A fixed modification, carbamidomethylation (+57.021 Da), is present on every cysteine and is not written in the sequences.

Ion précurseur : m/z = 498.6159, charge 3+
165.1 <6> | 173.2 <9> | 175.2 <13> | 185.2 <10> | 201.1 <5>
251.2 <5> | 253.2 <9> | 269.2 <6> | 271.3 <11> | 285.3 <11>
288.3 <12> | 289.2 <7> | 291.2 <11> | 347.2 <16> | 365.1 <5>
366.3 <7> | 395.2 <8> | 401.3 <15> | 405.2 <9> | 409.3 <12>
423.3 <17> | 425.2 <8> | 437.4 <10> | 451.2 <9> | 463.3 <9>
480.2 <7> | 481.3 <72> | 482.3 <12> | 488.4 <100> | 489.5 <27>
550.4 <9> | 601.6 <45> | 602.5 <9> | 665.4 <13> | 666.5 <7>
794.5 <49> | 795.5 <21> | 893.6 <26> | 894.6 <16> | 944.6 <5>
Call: ALDHIDEVISLIR
How sure: 99%
Mods: none
Monoisotopic mass: 1492.8249 Da
Mass error: +0.6 ppm
Explained intensity: 63%
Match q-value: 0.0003
Species: Deinococcus radiodurans
Peak labels:
m/z 175.2: y1
m/z 185.2: b2
m/z 201.1: y3²⁺
m/z 271.3: y2-NH3
m/z 288.3: y2
m/z 401.3: y3
m/z 409.3: a4
m/z 437.4: b4
m/z 488.4: y4
m/z 489.5: y4 isotope
m/z 550.4: b5
m/z 601.6: y5
m/z 602.5: y5 isotope
m/z 665.4: b6
m/z 666.5: b6 isotope
m/z 794.5: b7
m/z 795.5: b7 isotope
m/z 893.6: b8
m/z 894.6: b8 isotope
m/z 944.6: y8

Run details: The origin of the sample is Deinococcus radiodurans R1 = ATCC 13939 = DSM 20539. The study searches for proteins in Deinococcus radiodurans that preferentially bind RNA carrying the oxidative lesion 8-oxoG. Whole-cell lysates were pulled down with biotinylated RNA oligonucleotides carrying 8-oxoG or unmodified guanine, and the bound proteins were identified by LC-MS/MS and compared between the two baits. Conditions of this sample: strain: R1 (ATCC 13939); material: whole-cell lysate; genotype: wild type; treatment: 8-oxoG-modified RNA bait; medium: TGY; time: harvested at OD600 0.8; extract: RNA affinity pull-down eluate. Digestion enzyme: trypsin. Fragmentation used: HCD. Low-resolution MS/MS; allow 0.5 m/z on fragment masses.